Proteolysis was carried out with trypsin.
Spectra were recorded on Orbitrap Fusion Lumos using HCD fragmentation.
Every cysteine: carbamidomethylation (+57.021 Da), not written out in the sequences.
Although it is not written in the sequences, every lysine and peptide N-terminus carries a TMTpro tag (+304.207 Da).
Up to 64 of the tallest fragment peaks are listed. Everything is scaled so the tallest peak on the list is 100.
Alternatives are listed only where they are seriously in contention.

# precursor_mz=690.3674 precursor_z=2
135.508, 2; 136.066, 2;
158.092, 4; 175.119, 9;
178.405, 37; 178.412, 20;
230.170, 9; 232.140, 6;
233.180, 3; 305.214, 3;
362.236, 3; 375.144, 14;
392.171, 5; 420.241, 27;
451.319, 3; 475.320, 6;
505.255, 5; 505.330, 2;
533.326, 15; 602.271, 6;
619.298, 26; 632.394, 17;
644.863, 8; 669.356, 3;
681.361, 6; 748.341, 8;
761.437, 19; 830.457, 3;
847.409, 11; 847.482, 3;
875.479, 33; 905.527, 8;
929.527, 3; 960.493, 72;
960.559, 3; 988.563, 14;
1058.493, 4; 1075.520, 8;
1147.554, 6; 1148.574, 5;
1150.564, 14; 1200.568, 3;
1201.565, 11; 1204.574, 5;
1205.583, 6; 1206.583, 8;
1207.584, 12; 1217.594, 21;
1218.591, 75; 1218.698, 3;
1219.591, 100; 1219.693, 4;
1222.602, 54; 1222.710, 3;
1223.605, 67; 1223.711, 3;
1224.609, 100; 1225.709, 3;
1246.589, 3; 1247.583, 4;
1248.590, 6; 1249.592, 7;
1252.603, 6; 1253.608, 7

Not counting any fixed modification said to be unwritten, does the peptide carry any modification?
Nope.

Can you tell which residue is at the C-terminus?
That is arginine (R).

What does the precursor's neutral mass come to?
1378.720 Da, i.e. (m/z − 1.00728) × 2.

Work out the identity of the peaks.
158.092 y1-NH3, 175.119 y1, 232.140 y2, 305.214 tag ion, 375.144 y3-NH3, 392.171 y3, 420.241 b1, 505.255 y4, 505.330 a2, 533.326 b2, 602.271 y5-NH3, 619.298 y5, 632.394 b3, 681.361 p-H2O^2+, 748.341 y6, 761.437 b4, 847.409 y7, 847.482 a5, 875.479 b5, 960.493 y8, 988.563 b6

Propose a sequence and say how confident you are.
DIVENICGR
Estimated confidence: 99%

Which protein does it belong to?
Lamina-associated polypeptide 2, isoform alpha (TMPO, P42166), residues 324 to 332.